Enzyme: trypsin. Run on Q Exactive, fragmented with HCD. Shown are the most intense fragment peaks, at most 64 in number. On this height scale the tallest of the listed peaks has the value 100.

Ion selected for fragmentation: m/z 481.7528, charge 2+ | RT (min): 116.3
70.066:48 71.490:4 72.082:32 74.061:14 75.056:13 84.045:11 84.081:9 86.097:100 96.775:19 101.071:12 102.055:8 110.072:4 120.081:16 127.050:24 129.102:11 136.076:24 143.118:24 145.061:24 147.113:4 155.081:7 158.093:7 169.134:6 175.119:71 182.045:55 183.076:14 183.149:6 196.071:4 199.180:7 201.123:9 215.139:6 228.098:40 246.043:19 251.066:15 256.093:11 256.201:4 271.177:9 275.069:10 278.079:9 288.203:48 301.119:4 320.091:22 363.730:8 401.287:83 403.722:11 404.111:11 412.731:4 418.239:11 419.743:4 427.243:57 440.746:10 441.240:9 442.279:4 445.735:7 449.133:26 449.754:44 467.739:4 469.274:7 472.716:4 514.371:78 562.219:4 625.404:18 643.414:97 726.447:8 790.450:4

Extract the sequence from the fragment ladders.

The precursor is at m/z 481.7528, its charge is 2+, and its neutral mass is 961.491 Da.

The y series is read from the C-terminus and starts from water plus a proton (19.018):
y1 175.119: +156.101 = R
y2 288.203: +113.084 = L/I
y3 401.287: +113.084 = L/I
y4 514.371: +113.084 = L/I
y5 643.414: +129.043 = E
y6 790.450: +147.036 = M(+15.99)
Delta mass, final y ion to intact peptide (MH+): 172.05 = D with the terminal +57.02

Reading the b ions from the N-terminus, with a proton (1.007) as the start:
b(n) 320.091: +319.084 = a stretch that the mass alone does not identify
b(n) 449.133: +129.042 = E
b(n) 562.219: +113.086 = L/I
Subtracting water and the last b ion from MH+: 382.27 = a stretch that the mass alone does not identify

(cam)-DM(ox)EIILR, calculated mass 961.490 Da, is the peptide that was matched. The steps do not tell L from I, so the letters chosen there are not shown by the ladders.

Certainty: very likely, 85%
Peaks accounted for:
m/z 84.045: imm E-H2O
m/z 86.097: imm L/I
m/z 102.055: imm E
m/z 145.061: a1
m/z 158.093: y1-NH3
m/z 175.119: y1
m/z 256.093: b2-CH4SO
m/z 271.177: y2-NH3
m/z 288.203: y2
m/z 320.091: b2
m/z 401.287: y3
m/z 449.133: b3
m/z 449.754: precursor-CH4SO++
m/z 514.371: y4
m/z 562.219: b4
m/z 625.404: y5-H2O
m/z 643.414: y5
m/z 726.447: y6-CH4SO
m/z 790.450: y6